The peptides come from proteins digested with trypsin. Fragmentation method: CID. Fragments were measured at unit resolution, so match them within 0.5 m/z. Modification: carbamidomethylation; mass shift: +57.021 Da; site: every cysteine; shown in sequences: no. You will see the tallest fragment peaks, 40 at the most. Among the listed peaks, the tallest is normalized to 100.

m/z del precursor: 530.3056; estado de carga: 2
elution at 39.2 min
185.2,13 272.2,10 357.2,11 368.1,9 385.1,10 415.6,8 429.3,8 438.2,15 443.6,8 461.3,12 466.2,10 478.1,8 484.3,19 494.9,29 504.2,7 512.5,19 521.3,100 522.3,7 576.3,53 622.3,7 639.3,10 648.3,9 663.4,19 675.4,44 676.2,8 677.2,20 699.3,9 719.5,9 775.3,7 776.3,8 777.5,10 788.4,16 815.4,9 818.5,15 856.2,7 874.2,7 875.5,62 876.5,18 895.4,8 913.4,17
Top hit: ALSLVDSQVK
Match confidence: 0.99
Mods: none
Molecular formula: C46H82N12O16
Precursor mass error: -0.5 ppm
Share of listed intensity explained: 67%
Bonds covered: 7 of 9
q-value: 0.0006
Residues the ladder does not order: S7-V9
Peak identities:
ion	m/z
y4	461.3
y5	576.3
y6	675.4
y7	788.4
y8	875.5
y8 2+	438.2
y9 2+	494.9
b2	185.2
b3	272.2
b4	385.1
b5	484.3
b9	913.4
y8-H2O 2+	429.3
b9-H2O	895.4
a4 or y3-NH3	357.2
parent-H2O 2+	521.3
y6 isotope	676.2
y8 isotope	876.5